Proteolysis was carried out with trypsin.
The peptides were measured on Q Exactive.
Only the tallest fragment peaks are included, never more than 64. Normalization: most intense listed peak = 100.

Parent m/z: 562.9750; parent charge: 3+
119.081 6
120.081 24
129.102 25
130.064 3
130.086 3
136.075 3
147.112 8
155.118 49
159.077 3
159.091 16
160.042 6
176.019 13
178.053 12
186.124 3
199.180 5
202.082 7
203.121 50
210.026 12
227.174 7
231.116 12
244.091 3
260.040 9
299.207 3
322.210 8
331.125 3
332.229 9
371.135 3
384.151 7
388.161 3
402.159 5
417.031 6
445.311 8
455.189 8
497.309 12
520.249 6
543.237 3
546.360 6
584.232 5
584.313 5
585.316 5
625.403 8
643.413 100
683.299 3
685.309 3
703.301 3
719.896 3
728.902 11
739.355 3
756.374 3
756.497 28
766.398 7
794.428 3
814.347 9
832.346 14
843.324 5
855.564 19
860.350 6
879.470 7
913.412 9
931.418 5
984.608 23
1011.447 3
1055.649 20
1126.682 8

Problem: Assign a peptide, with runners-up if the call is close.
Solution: VMGTGDAAEVIPTIGKK (very high, 99%)

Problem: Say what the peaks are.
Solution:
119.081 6 ?
120.081 24 ?
129.102 25 y1-18
130.064 3 ?
130.086 3 y1-17
136.075 3 ?
147.112 8 y1
155.118 49 ?
159.077 3 internal GT
159.091 16 ?
160.042 6 ?
176.019 13 ?
178.053 12 ?
186.124 3 internal GK
199.180 5 ?
202.082 7 ?
203.121 50 a2
210.026 12 ?
227.174 7 ?
231.116 12 b2
244.091 3 internal GDA
260.040 9 ?
299.207 3 internal IGK
322.210 8 y6^2+
331.125 3 internal GTGD
332.229 9 y3
371.135 3 ?
384.151 7 ?
388.161 3 ?
402.159 5 ?
417.031 6 ?
445.311 8 y4
455.189 8 ?
497.309 12 internal PTIGK
520.249 6 ?
543.237 3 ?
546.360 6 y5
584.232 5 ?
584.313 5 ?
585.316 5 ?
625.403 8 y6-18
643.413 100 y6
683.299 3 ?
685.309 3 ?
703.301 3 b8
719.896 3 y15-18^2+
728.902 11 y15^2+
739.355 3 ?
756.374 3 ?
756.497 28 y7
766.398 7 ?
794.428 3 y16^2+
814.347 9 ?
832.346 14 b9
843.324 5 ?
855.564 19 y8
860.350 6 ?
879.470 7 ?
913.412 9 b10-18
931.418 5 b10
984.608 23 y9
1011.447 3 ?
1055.649 20 y10
1126.682 8 y11

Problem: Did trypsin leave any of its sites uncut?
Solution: The chain stayed uncut after K16, which makes 1.

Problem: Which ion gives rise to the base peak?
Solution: The peak at m/z 643.413 is assigned to y6, which represents the last 6 residues (PTIGKK), charge 1+.